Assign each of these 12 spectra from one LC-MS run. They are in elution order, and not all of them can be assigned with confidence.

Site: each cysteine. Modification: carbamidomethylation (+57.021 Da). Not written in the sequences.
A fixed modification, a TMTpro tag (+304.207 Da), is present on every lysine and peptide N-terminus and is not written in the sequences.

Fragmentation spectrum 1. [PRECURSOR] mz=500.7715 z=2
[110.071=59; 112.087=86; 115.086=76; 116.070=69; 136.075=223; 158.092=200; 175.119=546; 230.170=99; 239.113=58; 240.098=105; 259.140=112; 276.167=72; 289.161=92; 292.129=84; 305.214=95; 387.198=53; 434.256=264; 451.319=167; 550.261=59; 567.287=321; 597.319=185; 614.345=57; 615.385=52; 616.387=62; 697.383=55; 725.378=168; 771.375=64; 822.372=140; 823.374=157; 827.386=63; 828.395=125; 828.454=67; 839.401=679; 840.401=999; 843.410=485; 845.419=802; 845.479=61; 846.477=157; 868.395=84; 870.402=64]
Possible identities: none found

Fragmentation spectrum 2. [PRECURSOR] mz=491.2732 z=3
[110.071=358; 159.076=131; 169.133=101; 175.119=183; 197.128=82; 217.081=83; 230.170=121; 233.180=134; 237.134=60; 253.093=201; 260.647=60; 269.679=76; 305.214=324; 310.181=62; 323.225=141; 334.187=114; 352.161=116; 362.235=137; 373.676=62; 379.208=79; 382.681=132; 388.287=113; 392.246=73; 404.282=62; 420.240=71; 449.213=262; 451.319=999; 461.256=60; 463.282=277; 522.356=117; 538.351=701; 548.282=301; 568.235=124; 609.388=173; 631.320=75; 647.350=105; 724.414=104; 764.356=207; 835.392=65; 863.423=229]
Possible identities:
1. DSCPAVSK, probability 0.80
Assignments:
[110.071=358 unknown; 159.076=131 unknown; 169.133=101 unknown; 175.119=183 unknown; 197.128=82 unknown; 217.081=83 unknown; 230.170=121 unknown; 233.180=134 unknown; 237.134=60 unknown; 253.093=201 unknown; 260.647=60 unknown; 269.679=76 y2²⁺; 305.214=324 cleaved tag; 310.181=62 unknown; 323.225=141 unknown; 334.187=114 unknown; 352.161=116 unknown; 362.235=137 unknown; 373.676=62 unknown; 379.208=79 unknown; 382.681=132 unknown; 388.287=113 unknown; 392.246=73 a1; 404.282=62 unknown; 420.240=71 b1; 449.213=262 unknown; 451.319=999 y1; 461.256=60 unknown; 463.282=277 unknown; 522.356=117 unknown; 538.351=701 y2; 548.282=301 unknown; 568.235=124 unknown; 609.388=173 unknown; 631.320=75 unknown; 647.350=105 unknown; 724.414=104 unknown; 764.356=207 b4; 835.392=65 b5; 863.423=229 unknown]

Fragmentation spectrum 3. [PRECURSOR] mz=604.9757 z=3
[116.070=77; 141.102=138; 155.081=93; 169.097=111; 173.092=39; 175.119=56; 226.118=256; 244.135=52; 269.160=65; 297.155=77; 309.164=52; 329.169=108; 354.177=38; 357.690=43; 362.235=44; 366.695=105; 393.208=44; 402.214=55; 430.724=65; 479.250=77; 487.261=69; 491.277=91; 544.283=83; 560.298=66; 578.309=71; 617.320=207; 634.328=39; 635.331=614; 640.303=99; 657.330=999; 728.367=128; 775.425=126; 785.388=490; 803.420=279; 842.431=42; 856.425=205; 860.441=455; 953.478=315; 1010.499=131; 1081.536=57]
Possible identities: unknown

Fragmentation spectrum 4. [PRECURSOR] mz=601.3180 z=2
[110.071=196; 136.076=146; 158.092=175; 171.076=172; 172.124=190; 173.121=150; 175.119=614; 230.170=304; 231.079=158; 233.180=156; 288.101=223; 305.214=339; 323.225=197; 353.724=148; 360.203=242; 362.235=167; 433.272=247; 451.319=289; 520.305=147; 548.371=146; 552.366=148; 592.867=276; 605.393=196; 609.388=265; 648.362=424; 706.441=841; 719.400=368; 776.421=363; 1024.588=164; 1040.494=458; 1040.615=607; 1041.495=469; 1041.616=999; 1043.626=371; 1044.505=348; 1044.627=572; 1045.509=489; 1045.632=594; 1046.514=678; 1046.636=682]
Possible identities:
1. IQGTCYR, probability 0.35
2. LCYTAGGR, probability 0.10
Assignments, assuming the first:
[110.071=196 unknown; 136.076=146 Y immonium; 158.092=175 y1-NH3; 171.076=172 unknown; 172.124=190 unknown; 173.121=150 unknown; 175.119=614 y1; 230.170=304 unknown; 231.079=158 unknown; 233.180=156 unknown; 288.101=223 unknown; 305.214=339 cleaved tag; 323.225=197 unknown; 353.724=148 unknown; 360.203=242 unknown; 362.235=167 unknown; 433.272=247 unknown; 451.319=289 unknown; 520.305=147 unknown; 548.371=146 unknown; 552.366=148 unknown; 592.867=276 unknown; 605.393=196 unknown; 609.388=265 unknown; 648.362=424 unknown; 706.441=841 unknown; 719.400=368 unknown; 776.421=363 unknown; 1024.588=164 unknown; 1040.494=458 unknown; 1040.615=607 unknown; 1041.495=469 unknown; 1041.616=999 unknown; 1043.626=371 unknown; 1044.505=348 unknown; 1044.627=572 unknown; 1045.509=489 unknown; 1045.632=594 unknown; 1046.514=678 unknown; 1046.636=682 unknown]

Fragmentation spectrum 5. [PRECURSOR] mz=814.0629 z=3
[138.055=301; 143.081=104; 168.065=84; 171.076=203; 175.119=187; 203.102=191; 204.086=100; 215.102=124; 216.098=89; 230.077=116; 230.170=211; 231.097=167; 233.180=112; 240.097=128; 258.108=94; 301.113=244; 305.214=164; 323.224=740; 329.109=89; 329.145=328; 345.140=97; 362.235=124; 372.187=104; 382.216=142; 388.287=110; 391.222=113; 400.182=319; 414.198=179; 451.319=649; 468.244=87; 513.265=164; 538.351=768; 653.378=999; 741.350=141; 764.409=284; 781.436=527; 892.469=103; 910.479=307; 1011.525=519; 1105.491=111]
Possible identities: not identified

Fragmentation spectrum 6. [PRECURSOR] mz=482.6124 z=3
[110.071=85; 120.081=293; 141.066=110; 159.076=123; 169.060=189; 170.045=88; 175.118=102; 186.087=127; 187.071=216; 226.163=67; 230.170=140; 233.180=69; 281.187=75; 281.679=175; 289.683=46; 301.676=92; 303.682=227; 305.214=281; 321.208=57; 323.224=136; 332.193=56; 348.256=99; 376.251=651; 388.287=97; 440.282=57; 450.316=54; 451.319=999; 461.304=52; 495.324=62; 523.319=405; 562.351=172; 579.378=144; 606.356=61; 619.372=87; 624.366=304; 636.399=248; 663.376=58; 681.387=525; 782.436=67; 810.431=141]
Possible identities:
1. AFTGEGQK, probability 0.95
Assignments:
[110.071=85 unknown; 120.081=293 F immonium; 141.066=110 int. TG-H2O; 159.076=123 int. TG; 169.060=189 int. GE-H2O; 170.045=88 unknown; 175.118=102 unknown; 186.087=127 int. GQ; 187.071=216 int. GE; 226.163=67 y1²⁺; 230.170=140 unknown; 233.180=69 unknown; 281.187=75 unknown; 281.679=175 y2-NH3²⁺; 289.683=46 unknown; 301.676=92 unknown; 303.682=227 unknown; 305.214=281 cleaved tag; 321.208=57 unknown; 323.224=136 unknown; 332.193=56 unknown; 348.256=99 a1; 376.251=651 b1; 388.287=97 unknown; 440.282=57 unknown; 450.316=54 unknown; 451.319=999 y1; 461.304=52 unknown; 495.324=62 a2; 523.319=405 b2; 562.351=172 y2-NH3; 579.378=144 y2; 606.356=61 b3-H2O; 619.372=87 y3-NH3; 624.366=304 b3; 636.399=248 y3; 663.376=58 b4-H2O; 681.387=525 b4; 782.436=67 a5; 810.431=141 b5]

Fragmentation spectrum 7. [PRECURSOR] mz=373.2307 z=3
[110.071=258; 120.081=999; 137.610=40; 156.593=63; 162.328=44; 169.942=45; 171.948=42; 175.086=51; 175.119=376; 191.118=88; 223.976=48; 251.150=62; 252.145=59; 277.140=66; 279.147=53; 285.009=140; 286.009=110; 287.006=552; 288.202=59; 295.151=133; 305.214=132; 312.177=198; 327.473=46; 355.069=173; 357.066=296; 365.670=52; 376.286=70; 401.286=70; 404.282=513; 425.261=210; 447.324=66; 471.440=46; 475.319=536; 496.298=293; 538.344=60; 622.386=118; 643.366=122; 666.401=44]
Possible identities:
1. VAFALHR, probability 0.90
Assignments:
[110.071=258 H immonium; 120.081=999 F immonium; 137.610=40 unknown; 156.593=63 y2²⁺; 162.328=44 unknown; 169.942=45 unknown; 171.948=42 unknown; 175.086=51 unknown; 175.119=376 y1; 191.118=88 unknown; 223.976=48 unknown; 251.150=62 int. LH; 252.145=59 unknown; 277.140=66 unknown; 279.147=53 unknown; 285.009=140 unknown; 286.009=110 unknown; 287.006=552 unknown; 288.202=59 unknown; 295.151=133 y2-NH3; 305.214=132 cleaved tag; 312.177=198 y2; 327.473=46 unknown; 355.069=173 unknown; 357.066=296 unknown; 365.670=52 unknown; 376.286=70 a1; 401.286=70 unknown; 404.282=513 b1; 425.261=210 y3; 447.324=66 a2; 471.440=46 unknown; 475.319=536 b2; 496.298=293 y4; 538.344=60 unknown; 622.386=118 b3; 643.366=122 y5; 666.401=44 unknown]

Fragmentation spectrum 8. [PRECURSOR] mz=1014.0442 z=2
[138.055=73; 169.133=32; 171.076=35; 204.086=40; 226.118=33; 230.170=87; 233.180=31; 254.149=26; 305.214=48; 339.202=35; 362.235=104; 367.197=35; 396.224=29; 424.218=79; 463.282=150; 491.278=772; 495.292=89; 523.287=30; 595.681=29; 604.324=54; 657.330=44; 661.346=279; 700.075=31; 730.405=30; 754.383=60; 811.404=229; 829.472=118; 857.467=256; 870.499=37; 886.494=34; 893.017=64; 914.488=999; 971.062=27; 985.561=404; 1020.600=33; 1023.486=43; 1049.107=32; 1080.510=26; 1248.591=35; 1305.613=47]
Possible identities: unidentified

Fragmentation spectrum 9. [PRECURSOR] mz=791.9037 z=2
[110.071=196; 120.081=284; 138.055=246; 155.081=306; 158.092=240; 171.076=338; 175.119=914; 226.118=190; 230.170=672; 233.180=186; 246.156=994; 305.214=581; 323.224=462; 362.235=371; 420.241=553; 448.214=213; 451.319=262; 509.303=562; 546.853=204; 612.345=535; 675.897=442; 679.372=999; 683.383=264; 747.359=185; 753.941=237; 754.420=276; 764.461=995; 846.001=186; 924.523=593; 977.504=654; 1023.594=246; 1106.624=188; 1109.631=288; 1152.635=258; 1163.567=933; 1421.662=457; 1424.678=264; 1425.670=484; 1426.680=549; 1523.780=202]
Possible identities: no peptide assigned

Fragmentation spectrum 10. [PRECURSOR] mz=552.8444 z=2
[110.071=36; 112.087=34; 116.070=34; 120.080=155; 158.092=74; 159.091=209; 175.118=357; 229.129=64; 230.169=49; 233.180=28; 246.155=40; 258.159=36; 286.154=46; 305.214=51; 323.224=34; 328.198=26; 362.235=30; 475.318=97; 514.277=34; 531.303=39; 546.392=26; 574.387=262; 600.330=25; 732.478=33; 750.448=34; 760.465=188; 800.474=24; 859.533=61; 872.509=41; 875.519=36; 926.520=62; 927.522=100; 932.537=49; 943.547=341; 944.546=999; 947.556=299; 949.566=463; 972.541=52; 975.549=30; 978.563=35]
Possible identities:
1. GLVREAR, probability 0.80
Assignments:
[110.071=36 unknown; 112.087=34 R-NH3 immonium; 116.070=34 unknown; 120.080=155 unknown; 158.092=74 y1-NH3; 159.091=209 unknown; 175.118=357 y1; 229.129=64 y2-NH3; 230.169=49 unknown; 233.180=28 unknown; 246.155=40 y2; 258.159=36 unknown; 286.154=46 unknown; 305.214=51 cleaved tag; 323.224=34 unknown; 328.198=26 unknown; 362.235=30 b1; 475.318=97 b2; 514.277=34 y4-NH3; 531.303=39 y4; 546.392=26 a3; 574.387=262 b3; 600.330=25 unknown; 732.478=33 unknown; 750.448=34 unknown; 760.465=188 unknown; 800.474=24 unknown; 859.533=61 b5; 872.509=41 unknown; 875.519=36 unknown; 926.520=62 unknown; 927.522=100 unknown; 932.537=49 unknown; 943.547=341 unknown; 944.546=999 unknown; 947.556=299 unknown; 949.566=463 unknown; 972.541=52 unknown; 975.549=30 unknown; 978.563=35 unknown]

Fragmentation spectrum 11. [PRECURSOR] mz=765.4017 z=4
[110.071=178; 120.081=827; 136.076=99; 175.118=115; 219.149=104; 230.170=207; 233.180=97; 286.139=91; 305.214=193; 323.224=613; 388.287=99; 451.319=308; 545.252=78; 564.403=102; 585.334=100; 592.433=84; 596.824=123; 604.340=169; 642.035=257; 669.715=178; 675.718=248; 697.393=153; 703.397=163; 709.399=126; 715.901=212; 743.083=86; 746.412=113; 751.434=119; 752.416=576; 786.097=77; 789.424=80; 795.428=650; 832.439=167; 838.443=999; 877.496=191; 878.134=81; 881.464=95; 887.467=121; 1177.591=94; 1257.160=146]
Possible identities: no peptide assigned

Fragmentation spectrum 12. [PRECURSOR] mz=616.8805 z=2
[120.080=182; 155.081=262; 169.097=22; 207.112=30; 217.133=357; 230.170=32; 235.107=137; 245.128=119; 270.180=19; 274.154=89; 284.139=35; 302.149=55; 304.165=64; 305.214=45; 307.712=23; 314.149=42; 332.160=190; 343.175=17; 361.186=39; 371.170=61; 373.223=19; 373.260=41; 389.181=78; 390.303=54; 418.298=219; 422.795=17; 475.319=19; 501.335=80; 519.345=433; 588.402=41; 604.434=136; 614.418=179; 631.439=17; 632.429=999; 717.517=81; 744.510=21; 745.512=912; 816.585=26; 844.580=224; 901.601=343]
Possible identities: no peptide assigned

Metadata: Material from Homo sapiens was analysed. Protease: trypsin. The measurements used Orbitrap Exploris 480 as the mass spectrometer and HCD for fragmentation.